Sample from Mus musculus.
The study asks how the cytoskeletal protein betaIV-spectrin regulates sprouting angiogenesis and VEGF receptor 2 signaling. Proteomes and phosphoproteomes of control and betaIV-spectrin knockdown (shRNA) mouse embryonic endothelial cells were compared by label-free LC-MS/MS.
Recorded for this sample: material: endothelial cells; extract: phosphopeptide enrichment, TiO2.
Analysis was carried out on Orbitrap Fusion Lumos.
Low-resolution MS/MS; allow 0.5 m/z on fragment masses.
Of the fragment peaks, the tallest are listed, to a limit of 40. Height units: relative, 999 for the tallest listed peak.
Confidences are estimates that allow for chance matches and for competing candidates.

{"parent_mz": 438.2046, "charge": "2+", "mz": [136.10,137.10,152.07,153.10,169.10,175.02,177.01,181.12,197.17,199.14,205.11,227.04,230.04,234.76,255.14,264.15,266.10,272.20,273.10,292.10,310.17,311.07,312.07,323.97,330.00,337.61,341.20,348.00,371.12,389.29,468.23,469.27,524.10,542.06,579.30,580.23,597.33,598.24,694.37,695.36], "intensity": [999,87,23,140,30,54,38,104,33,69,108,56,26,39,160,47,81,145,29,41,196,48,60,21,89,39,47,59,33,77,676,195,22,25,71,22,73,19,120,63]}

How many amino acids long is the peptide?
7 residues in total.

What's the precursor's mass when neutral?
874.395 Da, obtained as 2 × (m/z − 1.00728).

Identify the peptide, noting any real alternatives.
1) T(+79.97)PEPVPR (confidence 99%)

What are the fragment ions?
y1	175.02
b2-H3PO4	181.12
y4²⁺	234.76
y2-NH3	255.14
y2	272.20
b3-H3PO4	310.17
y3	371.12
y4	468.23
y4 M+1	469.27
y5-H2O	579.30
y5	597.33
y5 M+1	598.24
y6	694.37
y6 M+1	695.36

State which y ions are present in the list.
y1, y2, y3, y4, y5 and y6.

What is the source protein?
Septin-9 (Septin9, Q80UG5), residues 143 to 149.

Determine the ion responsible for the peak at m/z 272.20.
m/z: 272.20 | Ion: y2 | Description: the last 2 residues (PR), charge 1+